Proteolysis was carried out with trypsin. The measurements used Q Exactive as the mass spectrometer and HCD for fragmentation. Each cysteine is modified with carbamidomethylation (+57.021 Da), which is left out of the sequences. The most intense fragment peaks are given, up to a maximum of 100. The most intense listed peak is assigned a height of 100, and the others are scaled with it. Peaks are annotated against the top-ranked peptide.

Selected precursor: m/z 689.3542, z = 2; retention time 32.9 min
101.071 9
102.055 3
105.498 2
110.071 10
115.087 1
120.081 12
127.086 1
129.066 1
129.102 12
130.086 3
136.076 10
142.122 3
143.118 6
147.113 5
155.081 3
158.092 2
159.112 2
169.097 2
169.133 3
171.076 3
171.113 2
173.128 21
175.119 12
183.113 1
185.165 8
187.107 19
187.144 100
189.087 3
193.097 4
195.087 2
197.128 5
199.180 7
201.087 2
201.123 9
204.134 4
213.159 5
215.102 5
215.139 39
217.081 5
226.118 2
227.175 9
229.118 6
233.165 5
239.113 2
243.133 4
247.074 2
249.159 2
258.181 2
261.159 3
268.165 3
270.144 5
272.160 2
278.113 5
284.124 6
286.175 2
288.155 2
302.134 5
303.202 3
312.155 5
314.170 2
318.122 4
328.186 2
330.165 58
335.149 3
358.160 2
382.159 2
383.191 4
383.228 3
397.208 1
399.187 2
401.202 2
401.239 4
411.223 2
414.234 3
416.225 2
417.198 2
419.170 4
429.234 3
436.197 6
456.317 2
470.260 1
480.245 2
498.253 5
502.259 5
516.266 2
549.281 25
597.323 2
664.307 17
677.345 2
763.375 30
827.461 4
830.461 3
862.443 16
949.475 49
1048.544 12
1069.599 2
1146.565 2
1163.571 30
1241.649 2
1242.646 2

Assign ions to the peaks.
y1: 175.119
y2: 335.149
y3: 436.197
y4: 549.281
y5: 664.307
y6: 763.375
y7: 862.443
y8: 949.475
y9: 1048.544
y10: 1163.571
b2: 215.139
b3: 330.165
b4: 429.234
b5: 516.266
y1-NH3: 158.092
y2-NH3: 318.122
y3-NH3: 419.170
b2-H2O: 197.128
b3-H2O: 312.155
b4-H2O: 411.223
b5-H2O: 498.253
b6-H2O: 597.323
a2: 187.144
a4: 401.239
int. VS-CO: 159.112
int. VS-H2O: 169.097
int. VS: 187.107
int. LD-CO: 201.123
int. DV: 215.102
int. LD: 229.118
int. VSV-H2O: 268.165
int. DVS-H2O: 284.124
int. VSV: 286.175
int. DVS: 302.134
int. VVD: 314.170
int. LDV: 328.186
int. DVSV: 401.202

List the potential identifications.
{"TLDVSVVDLTCR": "confident"}

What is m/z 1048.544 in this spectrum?
The ion observed at m/z 1048.544 is y9. It represents the last 9 residues (VSVVDLTCR), charge 1+.

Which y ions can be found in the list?
y1, y2, y3, y4, y5, y6, y7, y8, y9 and y10.